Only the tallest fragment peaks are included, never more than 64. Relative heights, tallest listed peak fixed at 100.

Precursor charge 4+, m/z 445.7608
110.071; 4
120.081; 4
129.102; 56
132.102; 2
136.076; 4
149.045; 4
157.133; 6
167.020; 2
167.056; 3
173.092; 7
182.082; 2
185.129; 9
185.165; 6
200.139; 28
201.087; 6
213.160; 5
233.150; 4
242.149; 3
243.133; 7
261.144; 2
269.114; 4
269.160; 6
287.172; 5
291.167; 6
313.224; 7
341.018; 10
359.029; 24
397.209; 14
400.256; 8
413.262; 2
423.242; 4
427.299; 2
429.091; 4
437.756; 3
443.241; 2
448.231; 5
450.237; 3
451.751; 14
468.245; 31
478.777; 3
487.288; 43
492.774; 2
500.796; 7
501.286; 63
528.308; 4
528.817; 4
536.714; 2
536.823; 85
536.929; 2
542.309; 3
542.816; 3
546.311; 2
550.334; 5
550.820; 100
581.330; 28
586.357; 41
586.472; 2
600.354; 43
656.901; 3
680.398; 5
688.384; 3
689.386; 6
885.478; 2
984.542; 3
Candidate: RYQLQRGVVVLAKSY
Confidence: confident, 99%
PTMs: none; Chemical formula: C81H134N24O21; Monoisotopic mass: 1779.0155 Da; Precursor mass error: -0.8 ppm; Explained intensity: 54%; Backbone bonds with an ion: 10 of 14; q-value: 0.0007; Observed mass: 1779.014 Da; Stretches of unproven order: R1-Q3, L4-R6
Peak identities: 182.082 -> y1, 269.114 -> y2, 397.209 -> y3, 468.245 -> y4, 581.330 -> y5, 291.167 -> y5++, 680.398 -> y6, 448.231 -> b3, 423.242 -> b6++, 451.751 -> b7++, 501.286 -> b8++, 550.820 -> b9++, 600.354 -> b10++, 656.901 -> b11++, 450.237 -> y4-H2O, 885.478 -> b7-NH3, 443.241 -> b7-NH3++, 984.542 -> b8-NH3, 492.774 -> b8-NH3++, 542.309 -> b9-NH3++, 157.133 -> internal LA-CO, 185.129 -> internal LA, 185.165 -> internal VL-CO, 200.139 -> internal AK, 213.160 -> internal VL, 242.149 -> internal QL, 269.160 -> internal AKS-H2O, 287.172 -> internal AKS, 313.224 -> internal LAK, 400.256 -> internal LAKS, 136.076 -> immonium Y

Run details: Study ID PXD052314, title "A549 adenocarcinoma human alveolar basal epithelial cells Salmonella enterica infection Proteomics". Species listed for the study: Escherichia coli and Homo sapiens. Recorded for this sample: strain: A549; material: cells. Digestion protocol: none (no protease). Instrument: Orbitrap Exploris 480 (fragmentation by HCD).